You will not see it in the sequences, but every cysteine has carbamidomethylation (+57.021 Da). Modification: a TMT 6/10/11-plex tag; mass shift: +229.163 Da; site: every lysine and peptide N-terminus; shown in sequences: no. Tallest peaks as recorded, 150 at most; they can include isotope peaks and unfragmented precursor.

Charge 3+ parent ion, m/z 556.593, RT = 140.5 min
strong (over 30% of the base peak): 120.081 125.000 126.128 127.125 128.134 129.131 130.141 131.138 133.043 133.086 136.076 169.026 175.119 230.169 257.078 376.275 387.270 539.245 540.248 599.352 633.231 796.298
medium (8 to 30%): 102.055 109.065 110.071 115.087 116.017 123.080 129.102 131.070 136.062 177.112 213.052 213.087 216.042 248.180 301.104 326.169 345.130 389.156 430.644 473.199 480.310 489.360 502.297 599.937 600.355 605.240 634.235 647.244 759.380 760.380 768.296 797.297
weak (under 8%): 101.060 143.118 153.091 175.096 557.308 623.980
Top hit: Y[+79.9663]CYICPDIVR
P(correct): 99%
Mods: phosphorylation on Y1 | Calculated monoisotopic mass: 1666.7451 Da | Explained intensity: 48% | Bonds covered: 8 of 9 | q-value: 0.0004 | From protein: Actin-related protein 3B (Actr3b, Q641P0) | Position in protein: 231-240 | Protein's organism: Mus musculus | Neutral mass: 1666.757 Da | Residues whose order the peaks leave open: I8-V9
Assignments: 127.125 -> tag reporter, 128.134 -> tag reporter, 136.076 -> imm(Y), 599.352 -> y5, 130.141 -> tag reporter, 633.231 -> b2, 387.270 -> y3, 230.169 -> whole tag, 796.298 -> b3, 126.128 -> tag reporter, 129.131 -> tag reporter, 131.138 -> tag reporter, 133.043 -> imm(C(cam)), 175.119 -> y1, 768.296 -> a3, 473.199 -> b1, 605.240 -> a2, 797.297 -> b3 M+1, 216.042 -> imm(Y(ph)), 502.297 -> y4, 600.355 -> y5 M+1, 759.380 -> y6, 326.169 -> int. PDI, 634.235 -> b2 M+1

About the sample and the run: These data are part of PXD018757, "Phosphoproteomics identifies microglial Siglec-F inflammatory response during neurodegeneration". Biological source: Mus musculus. Phosphoproteomics of mouse models of neurodegeneration (CK-p25, 5XFAD, Tau P301S) in hippocampus and cortex, compared with wild-type or control mice. TMT-multiplexed peptides were enriched for phosphotyrosine, MAPK/CDK substrate motifs or global phosphopeptides. Urea lysis, trypsin digestion, TMT 6/10-plex labelling, pTyr IP plus IMAC, pSer/pThr motif IP, high-pH fractionation, Fe-NTA; nanoLC-MS/MS on Q Exactive Plus/HF-X Orbitrap, HCD. Sample details: method: TMT labelled, phosphopeptide enrichment, LC-MS/MS; extract: phosphotyrosine enrichment. The digestion used trypsin. The fragments were produced by HCD.